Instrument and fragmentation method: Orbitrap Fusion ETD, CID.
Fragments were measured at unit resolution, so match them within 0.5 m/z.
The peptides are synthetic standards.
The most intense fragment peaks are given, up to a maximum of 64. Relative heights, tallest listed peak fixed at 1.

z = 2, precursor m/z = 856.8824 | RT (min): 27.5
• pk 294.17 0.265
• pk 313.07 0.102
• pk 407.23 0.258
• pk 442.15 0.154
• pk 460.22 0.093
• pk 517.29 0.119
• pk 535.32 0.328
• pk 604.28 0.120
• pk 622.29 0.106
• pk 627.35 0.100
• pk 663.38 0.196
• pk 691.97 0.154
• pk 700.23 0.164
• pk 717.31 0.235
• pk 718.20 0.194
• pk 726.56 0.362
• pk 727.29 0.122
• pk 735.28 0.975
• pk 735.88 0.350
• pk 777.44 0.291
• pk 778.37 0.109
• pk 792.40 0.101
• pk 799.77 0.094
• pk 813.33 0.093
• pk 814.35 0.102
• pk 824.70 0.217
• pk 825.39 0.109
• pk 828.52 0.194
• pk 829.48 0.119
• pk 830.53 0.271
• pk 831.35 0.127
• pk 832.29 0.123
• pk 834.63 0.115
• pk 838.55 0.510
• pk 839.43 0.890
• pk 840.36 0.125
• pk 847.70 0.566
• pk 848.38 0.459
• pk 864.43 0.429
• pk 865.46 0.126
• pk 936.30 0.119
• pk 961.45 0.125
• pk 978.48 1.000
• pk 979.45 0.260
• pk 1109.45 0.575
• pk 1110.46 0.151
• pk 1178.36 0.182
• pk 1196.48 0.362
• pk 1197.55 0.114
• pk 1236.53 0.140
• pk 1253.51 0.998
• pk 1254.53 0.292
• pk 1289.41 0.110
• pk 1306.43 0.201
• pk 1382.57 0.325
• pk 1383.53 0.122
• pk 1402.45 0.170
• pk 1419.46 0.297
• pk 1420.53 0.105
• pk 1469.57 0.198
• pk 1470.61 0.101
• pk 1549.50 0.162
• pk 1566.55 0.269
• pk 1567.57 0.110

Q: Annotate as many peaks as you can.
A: 294.17 y2 +FK, 407.23 y3 +L, 535.32 y4 +Q, 663.38 y5 +Q, 777.44 y6 +N, 864.43 y7 +S, 978.48 y8 +N, 1109.45 y9 +M, 1196.48 y10 +S, 1253.51 y11 +G, 627.35 y11²⁺, 1382.57 y12 +E, 691.97 y12²⁺, 1469.57 y13 +S, 799.77 y14²⁺ +E, 460.22 b4, 604.28 b6 +GS, 936.30 b9 +MNS, 1178.36 b11 +NQ, 1306.43 b12 +Q, 1419.46 b13 +L, 1566.55 b14 +F, 961.45 y8-NH3, 1236.53 y11-NH3, 313.07 b3-H2O, 442.15 b4-H2O, 1289.41 b12-NH3, 1402.45 b13-NH3, 1549.50 b14-NH3, 517.29 y4-H2O or b5, 735.28 b7 or y13²⁺, 847.70 precursor-H2O²⁺, 778.37 y6 isotope, 865.46 y7 isotope, 979.45 y8 isotope, 1110.46 y9 isotope, 1197.55 y10 isotope, 1254.53 y11 isotope, 1383.53 y12 isotope, 1420.53 b13 isotope, 1470.61 y13 isotope, 1567.57 b14 isotope

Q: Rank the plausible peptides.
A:
* NESEGSMNSNQQLFK - secure

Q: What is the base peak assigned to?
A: The ion at m/z 978.48 is y8, corresponding to the last 8 residues (NSNQQLFK), charge 1+.

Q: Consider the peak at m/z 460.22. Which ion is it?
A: That peak, m/z 460.22, is b4: the first 4 residues (NESE), charge 1+.